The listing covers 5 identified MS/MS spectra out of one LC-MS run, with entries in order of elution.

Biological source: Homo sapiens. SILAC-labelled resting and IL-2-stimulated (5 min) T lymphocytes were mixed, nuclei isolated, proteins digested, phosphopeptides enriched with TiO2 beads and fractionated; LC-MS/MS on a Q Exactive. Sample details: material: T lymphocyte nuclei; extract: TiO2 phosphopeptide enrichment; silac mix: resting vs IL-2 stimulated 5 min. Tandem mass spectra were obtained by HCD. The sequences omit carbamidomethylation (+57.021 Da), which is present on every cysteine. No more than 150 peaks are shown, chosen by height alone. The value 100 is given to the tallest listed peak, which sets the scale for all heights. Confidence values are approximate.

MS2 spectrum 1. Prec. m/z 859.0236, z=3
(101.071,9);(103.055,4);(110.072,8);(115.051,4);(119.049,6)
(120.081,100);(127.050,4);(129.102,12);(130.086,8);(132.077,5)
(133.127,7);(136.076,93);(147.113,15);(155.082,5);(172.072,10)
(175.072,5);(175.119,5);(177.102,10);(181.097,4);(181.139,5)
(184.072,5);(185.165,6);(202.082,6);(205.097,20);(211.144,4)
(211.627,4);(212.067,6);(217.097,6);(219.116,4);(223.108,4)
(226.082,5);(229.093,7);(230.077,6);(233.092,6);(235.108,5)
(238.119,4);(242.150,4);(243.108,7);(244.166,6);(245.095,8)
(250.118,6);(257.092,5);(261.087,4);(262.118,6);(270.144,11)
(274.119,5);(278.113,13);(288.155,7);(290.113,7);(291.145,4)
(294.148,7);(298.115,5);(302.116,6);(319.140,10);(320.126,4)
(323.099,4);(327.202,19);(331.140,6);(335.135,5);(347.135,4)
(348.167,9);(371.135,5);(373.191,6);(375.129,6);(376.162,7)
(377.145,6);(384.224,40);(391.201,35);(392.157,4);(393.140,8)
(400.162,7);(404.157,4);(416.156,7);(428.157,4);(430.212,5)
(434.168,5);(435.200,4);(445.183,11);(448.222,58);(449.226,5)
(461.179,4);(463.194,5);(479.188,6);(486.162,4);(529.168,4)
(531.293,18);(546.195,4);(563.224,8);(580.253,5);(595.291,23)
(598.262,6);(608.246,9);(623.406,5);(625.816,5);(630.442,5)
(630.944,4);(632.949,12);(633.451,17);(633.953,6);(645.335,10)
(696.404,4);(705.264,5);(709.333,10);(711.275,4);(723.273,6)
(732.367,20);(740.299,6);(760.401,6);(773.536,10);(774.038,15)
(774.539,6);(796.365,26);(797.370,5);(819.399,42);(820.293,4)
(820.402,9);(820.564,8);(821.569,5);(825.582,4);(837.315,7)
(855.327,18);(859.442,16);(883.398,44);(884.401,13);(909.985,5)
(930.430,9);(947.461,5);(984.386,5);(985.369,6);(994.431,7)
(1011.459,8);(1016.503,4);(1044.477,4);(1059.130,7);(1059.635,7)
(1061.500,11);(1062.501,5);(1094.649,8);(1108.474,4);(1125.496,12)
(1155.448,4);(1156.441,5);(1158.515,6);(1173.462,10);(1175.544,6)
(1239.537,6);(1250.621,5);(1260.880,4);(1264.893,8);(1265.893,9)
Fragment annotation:
y(1)	147.113
y(2)	294.148
y(3)	391.201
y(4)	448.222
y(5)	595.291
y(6)	709.333
y(7)	796.365
y(8)	883.398
y(9)	1011.459
y(10)	1125.496
y(11)	1239.537
b(2)	205.097
b(3)	262.118
b(4)	319.140
b(5)	376.162
b(6)	463.194
b(8)	740.299
b(9)	855.327
b(12)	1173.462
y(1)-H2O	129.102
y(1)-NH3	130.086
y(3)-CH4SO	327.202
y(3)-H2O	373.191
y(4)-CH4SO	384.224
y(4)-H2O	430.212
y(5)-CH4SO	531.293
y(6)-CH4SO	645.335
y(7)-CH4SO	732.367
y(8)-CH4SO	819.399
y(9)-CH4SO	947.461
y(9)-NH3	994.431
y(10)-CH4SO	1061.500
y(10)-NH3	1108.474
y(11)-CH4SO	1175.544
b(6)-H2O	445.183
b(7)-H2O	608.246
b(8)-NH3	723.273
b(9)-H2O	837.315
b(10)-H2O	984.386
b(10)-NH3	985.369
b(12)-H2O	1155.448
b(12)-NH3	1156.441
a(2)	177.102
a(4)	291.145
a(5)	348.167
a(6)	435.200
internal GG	115.051
internal GP	155.082
internal GN	172.072
internal SS	175.072
internal SN-H2O	184.072
internal SN	202.082
internal NN	229.093
internal ND	230.077
internal NQ	243.108
internal PM(+15.99)	245.095
internal YN-CO	250.118
internal YN	278.113
internal GPM(+15.99)	302.116
internal DFG	320.126
internal GNY	335.135
internal NDF	377.145
internal NYN	392.157
internal YND	393.140
internal NDFG	434.168
immonium Q	101.071
immonium F	120.081
immonium Y	136.076
y(4)+i	449.226
y(7)+i	797.370
y(8)-CH4SO+i	820.402
y(8)+i	884.401
y(10)-CH4SO+i	1062.501
Matches:
* FGGGGSYNDFGNYNNQSSNFGPM(+15.99)K, confident

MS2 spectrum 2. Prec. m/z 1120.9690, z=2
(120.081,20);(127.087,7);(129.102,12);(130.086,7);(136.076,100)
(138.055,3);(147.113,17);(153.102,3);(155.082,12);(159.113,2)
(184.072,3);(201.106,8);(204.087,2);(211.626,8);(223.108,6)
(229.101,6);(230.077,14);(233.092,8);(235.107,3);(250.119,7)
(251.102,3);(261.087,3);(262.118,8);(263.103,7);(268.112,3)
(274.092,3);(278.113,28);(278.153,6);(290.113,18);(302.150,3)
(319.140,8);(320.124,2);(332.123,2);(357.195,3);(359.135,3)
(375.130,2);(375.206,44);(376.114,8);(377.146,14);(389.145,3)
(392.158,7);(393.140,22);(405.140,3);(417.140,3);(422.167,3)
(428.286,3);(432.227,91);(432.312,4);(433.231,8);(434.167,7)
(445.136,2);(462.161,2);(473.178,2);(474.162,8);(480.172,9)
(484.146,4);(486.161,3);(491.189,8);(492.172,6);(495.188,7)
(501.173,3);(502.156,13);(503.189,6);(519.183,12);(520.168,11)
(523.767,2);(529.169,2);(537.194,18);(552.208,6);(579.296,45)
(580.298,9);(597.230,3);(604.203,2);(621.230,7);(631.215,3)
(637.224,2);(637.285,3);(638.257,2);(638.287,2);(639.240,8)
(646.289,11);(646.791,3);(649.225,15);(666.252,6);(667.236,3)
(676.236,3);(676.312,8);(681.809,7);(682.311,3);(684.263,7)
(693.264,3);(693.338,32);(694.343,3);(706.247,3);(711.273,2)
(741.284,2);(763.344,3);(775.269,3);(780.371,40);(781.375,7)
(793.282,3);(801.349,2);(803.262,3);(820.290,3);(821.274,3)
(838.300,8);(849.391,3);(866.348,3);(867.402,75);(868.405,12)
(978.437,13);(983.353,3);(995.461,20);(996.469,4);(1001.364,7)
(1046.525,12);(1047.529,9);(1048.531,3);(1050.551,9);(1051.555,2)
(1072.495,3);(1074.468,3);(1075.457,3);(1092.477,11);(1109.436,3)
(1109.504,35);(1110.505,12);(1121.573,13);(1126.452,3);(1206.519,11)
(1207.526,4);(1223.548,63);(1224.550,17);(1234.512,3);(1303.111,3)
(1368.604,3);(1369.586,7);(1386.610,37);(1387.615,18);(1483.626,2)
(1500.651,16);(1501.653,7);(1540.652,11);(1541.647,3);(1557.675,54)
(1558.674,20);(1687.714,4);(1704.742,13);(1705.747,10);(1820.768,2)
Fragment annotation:
y(1)	147.113
y(2)	278.153
y(3)	375.206
y(4)	432.227
y(5)	579.296
y(6)	693.338
y(7)	780.371
y(8)	867.402
y(9)	995.461
y(10)	1109.504
y(11)	1223.548
y(12)	1386.610
y(13)	1500.651
y(14)	1557.675
y(15)	1704.742
b(4)	422.167
b(5)	537.194
b(6)	684.263
b(7)	741.284
y(1)-H2O	129.102
y(1)-NH3	130.086
y(3)-H2O	357.195
y(6)-NH3	676.312
y(7)-NH3	763.344
y(8)-H2O	849.391
y(9)-NH3	978.437
y(11)-NH3	1206.519
y(12)-H2O	1368.604
y(12)-NH3	1369.586
y(13)-NH3	1483.626
y(14)-NH3	1540.652
y(15)-NH3	1687.714
b(3)-H2O	290.113
b(4)-NH3	405.140
b(5)-H2O	519.183
b(5)-NH3	520.168
b(6)-H2O	666.252
b(6)-NH3	667.236
b(8)-NH3	838.300
b(9)-NH3	1001.364
internal GP-CO	127.087
internal GP	155.082
internal PM-CO	201.106
internal SY-CO	223.108
internal PM	229.101
internal ND	230.077
internal SY-H2O	233.092
internal DF-CO	235.107
internal YN-CO	250.119
internal SY	251.102
internal NF	262.118
internal DF	263.103
internal YN	278.113
internal FGP	302.150
internal FGN	319.140
internal DFG	320.124
internal NDF	377.146
internal NYN	392.158
internal YND	393.140
internal NDFG	434.167
internal SYND	480.172
immonium F	120.081
immonium Y	136.076
y(4)+i	433.231
y(5)+i	580.298
y(6)+i	694.343
y(7)+i	781.375
y(8)+i	868.405
y(9)+i	996.469
y(10)+i	1110.505
y(11)-NH3+i	1207.526
y(11)+i	1224.550
y(12)+i	1387.615
y(13)+i	1501.653
y(14)-NH3+i	1541.647
y(14)+i	1558.674
y(15)+i	1705.747
Matches:
* GSYNDFGNYNNQSSNFGPMK, confident

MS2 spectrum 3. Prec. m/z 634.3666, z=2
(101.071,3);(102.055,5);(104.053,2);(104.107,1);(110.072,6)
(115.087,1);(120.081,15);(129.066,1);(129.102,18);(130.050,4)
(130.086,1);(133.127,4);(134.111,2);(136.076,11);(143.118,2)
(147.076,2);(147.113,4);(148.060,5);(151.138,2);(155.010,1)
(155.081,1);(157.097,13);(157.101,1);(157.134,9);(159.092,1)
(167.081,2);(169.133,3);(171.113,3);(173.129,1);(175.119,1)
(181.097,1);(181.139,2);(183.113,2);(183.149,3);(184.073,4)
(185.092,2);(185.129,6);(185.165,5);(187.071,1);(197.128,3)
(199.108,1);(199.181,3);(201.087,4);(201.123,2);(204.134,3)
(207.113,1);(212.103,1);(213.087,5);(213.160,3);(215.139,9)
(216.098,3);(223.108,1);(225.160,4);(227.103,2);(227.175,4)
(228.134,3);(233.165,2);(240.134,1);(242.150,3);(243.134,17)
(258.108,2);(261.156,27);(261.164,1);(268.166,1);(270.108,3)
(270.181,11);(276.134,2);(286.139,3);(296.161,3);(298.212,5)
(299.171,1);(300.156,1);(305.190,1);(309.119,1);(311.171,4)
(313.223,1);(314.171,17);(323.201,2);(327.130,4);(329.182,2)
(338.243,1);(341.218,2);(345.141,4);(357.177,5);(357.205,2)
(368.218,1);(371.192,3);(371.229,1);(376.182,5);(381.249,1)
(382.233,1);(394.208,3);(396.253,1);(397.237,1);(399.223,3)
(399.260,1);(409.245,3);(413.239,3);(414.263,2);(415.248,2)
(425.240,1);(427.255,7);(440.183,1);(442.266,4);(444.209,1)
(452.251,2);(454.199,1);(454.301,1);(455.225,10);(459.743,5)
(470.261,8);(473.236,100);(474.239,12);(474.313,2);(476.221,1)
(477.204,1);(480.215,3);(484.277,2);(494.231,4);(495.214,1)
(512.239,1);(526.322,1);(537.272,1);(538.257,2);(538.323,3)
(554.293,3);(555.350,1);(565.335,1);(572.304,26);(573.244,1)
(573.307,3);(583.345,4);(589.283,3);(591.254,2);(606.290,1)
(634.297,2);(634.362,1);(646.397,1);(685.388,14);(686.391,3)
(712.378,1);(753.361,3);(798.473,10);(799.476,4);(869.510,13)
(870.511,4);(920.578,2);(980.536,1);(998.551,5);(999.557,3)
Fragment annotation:
y(1)	147.113
y(2)	204.134
y(3)	261.156
y(4)	376.182
y(5)	473.236
y(6)	572.304
y(7)	685.388
y(8)	798.473
y(9)	869.510
y(10)	998.551
b(2)	157.097
b(3)	270.181
b(4)	399.223
b(5)	470.261
b(6)	583.345
y(1)-NH3	130.086
y(5)-H2O	455.225
y(6)-H2O	554.293
y(10)-H2O	980.536
b(5)-H2O	452.251
b(6)-H2O	565.335
a(2)	129.102
a(4)	371.229
a(5)	442.266
a(6)	555.350
internal AL-CO	157.134
internal VP-CO	169.133
internal PD-CO	185.092
internal AL	185.129
internal VI-CO	185.165
internal VP	197.128
internal LL-CO	199.181
internal EA	201.087
internal PD	213.087
internal VI	213.160
internal IE-CO	215.139
internal LL	227.175
internal IE	243.134
internal PDG	270.108
internal IEA-H2O	296.161
internal ALL	298.212
internal IEA	314.171
internal PDGG	327.130
internal VIEA	413.239
internal LVPD	425.240
internal IEAL	427.255
immonium E	102.055
y(5)+i	474.239
y(6)+i	573.307
y(7)+i	686.391
y(8)+i	799.476
y(9)+i	870.511
y(10)+i	999.557
Matches:
* GVIEALLVPDGGK, confident

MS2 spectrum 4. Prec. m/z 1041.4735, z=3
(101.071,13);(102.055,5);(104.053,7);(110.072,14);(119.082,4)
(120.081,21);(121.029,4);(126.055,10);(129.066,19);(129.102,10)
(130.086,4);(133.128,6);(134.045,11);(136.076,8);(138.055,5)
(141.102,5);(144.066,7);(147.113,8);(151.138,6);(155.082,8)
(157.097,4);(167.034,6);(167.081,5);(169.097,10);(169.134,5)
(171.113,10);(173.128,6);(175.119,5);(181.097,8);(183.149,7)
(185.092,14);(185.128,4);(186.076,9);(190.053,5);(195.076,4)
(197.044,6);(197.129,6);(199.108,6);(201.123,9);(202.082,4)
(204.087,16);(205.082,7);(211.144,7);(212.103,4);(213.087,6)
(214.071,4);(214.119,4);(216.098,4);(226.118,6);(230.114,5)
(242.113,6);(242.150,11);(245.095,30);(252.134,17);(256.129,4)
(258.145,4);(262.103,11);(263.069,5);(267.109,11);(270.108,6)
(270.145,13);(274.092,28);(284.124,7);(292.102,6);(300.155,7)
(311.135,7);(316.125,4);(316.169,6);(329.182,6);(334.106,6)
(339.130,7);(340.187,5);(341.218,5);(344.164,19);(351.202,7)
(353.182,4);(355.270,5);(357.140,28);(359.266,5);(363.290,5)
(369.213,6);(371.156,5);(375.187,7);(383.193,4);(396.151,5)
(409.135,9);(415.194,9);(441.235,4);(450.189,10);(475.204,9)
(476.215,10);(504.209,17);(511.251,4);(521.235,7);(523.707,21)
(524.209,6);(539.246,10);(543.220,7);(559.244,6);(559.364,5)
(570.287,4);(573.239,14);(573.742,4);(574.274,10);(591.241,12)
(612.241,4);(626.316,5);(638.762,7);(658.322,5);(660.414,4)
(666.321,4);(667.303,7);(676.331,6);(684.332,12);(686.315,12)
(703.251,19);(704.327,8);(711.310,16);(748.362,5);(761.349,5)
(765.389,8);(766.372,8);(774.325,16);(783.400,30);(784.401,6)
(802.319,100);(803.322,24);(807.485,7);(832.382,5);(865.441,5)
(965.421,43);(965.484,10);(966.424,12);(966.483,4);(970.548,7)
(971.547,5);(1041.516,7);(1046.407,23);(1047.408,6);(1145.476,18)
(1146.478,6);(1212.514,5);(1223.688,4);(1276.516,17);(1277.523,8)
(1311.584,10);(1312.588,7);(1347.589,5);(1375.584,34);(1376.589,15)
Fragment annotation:
y(1)	134.045
y(2)	205.082
y(3)	262.103
y(4)	375.187
y(10)	965.421
b(2)	267.109
b(3)	396.151
b(4)	543.220
b(5)	703.251
b(6)	802.319
b(7)^2	450.189
b(8)	1046.407
b(8)^2	523.707
b(9)	1145.476
b(9)^2	573.239
b(10)	1276.516
b(10)^2	638.762
b(11)	1375.584
b(10)-CH4SO	1212.514
b(11)-CH4SO	1311.584
a(6)	774.325
a(11)	1347.589
internal PGS	242.113
internal IGA	242.150
internal PAT-H2O	252.134
internal SIG	258.145
internal PAT	270.145
internal SNN	316.125
internal SIGA	329.182
internal VPM(+15.99)	344.164
internal PGSD	357.140
internal VPAT	369.213
internal VSNN	415.194
internal PM(+15.99)VM	475.204
internal PGSDF	504.209
internal PATVSN	570.287
internal PM(+15.99)VMV	574.274
internal PGSDFS	591.241
immonium E	102.055
immonium M	104.053
immonium H	110.072
immonium F	120.081
b(8)^2+i	524.209
b(9)^2+i	573.742
b(6)+i	803.322
y(10)+i	966.424
b(8)+i	1047.408
b(9)+i	1146.478
b(10)+i	1277.523
b(11)-CH4SO+i	1312.588
b(11)+i	1376.589
Matches:
* HEEFCVPM(+15.99)VMVPATVSNNVPGSDFSIGAD, confident

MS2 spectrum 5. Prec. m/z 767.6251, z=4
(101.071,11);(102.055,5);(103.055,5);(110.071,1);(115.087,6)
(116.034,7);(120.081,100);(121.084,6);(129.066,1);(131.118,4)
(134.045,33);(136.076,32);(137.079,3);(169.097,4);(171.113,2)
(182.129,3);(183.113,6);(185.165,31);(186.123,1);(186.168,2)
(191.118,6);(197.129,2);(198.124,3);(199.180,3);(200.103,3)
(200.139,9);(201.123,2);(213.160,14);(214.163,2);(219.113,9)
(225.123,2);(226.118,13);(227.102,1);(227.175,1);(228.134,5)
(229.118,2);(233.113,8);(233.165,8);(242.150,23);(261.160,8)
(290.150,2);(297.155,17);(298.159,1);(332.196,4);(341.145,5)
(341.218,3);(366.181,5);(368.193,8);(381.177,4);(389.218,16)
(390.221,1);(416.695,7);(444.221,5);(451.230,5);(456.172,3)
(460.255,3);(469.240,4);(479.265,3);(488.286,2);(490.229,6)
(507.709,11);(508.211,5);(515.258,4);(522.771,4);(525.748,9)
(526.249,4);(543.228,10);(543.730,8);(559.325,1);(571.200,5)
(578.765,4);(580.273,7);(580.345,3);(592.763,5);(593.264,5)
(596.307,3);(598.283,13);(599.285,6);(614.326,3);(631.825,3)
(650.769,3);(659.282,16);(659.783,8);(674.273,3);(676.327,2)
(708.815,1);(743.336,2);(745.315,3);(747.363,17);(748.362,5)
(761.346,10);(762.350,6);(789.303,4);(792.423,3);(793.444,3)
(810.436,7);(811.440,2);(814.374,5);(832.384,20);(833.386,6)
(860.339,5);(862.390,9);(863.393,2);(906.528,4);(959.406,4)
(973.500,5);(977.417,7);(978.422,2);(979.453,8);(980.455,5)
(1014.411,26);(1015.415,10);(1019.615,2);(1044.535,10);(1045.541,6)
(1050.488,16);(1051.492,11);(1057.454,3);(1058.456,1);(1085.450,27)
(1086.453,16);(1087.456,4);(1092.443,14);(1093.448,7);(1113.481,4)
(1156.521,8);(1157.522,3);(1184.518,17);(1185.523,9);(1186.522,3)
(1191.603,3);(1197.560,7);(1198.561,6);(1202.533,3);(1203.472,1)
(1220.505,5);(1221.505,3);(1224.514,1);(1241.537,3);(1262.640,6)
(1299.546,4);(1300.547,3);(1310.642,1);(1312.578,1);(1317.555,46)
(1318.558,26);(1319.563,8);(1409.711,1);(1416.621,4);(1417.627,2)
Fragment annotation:
y(1)	134.045
y(2)	233.113
y(6)	676.327
y(7)	747.363
y(8)	862.390
y(9)	977.417
y(10)	1092.443
y(11)	1220.505
y(12)	1317.555
y(12)^2	659.282
y(13)	1416.621
y(13)^2	708.815
b(2)	213.160
b(6)	580.345
b(8)	810.436
b(9)	973.500
b(10)	1044.535
b(11)	1191.603
b(12)	1262.640
b(13)	1409.711
y(1)-H2O	116.034
y(9)-H2O	959.406
y(11)-NH3	1203.472
y(12)-H2O	1299.546
y(12)-NH3^2	650.769
b(8)-H2O	792.423
a(2)	185.165
internal PA	169.097
internal AV	171.113
internal AF-CO	191.118
internal VP	197.129
internal PQ-CO	198.124
internal AQ	200.103
internal QV-CO	200.139
internal AF	219.113
internal PQ	226.118
internal QV	228.134
internal FI-CO	233.165
internal IQ	242.150
internal FI	261.160
internal AFA	290.150
internal PAQ	297.155
internal AFI	332.196
internal PQD	341.145
internal IQV	341.218
internal FAF	366.181
internal PAQA	368.193
internal FIQ	389.218
internal DART	444.221
internal PQDD	456.172
internal AFIQ	460.255
internal PAQAT	469.240
internal FAFI	479.265
internal FIQV	488.286
internal PQDDD	571.200
internal PAQATE	598.283
immonium Q	101.071
immonium E	102.055
immonium F	120.081
immonium Y	136.076
immonium F+i	121.084
immonium Y+i	137.079
a(2)+i	186.168
b(2)+i	214.163
internal PAQ+i	298.159
internal FIQ+i	390.221
internal PAQATE+i	599.285
y(12)^2+i	659.783
y(7)+i	748.362
b(8)+i	811.440
y(8)+i	863.393
y(9)+i	978.422
b(10)+i	1045.541
y(10)+i	1093.448
y(11)+i	1221.505
y(12)-H2O+i	1300.547
y(12)+i	1318.558
y(12)+2i	1319.563
y(13)+i	1417.627
Matches:
* VLPAQATEYAFAFIQVPQDDDARTDAVD picked at isotope +1, fairly confident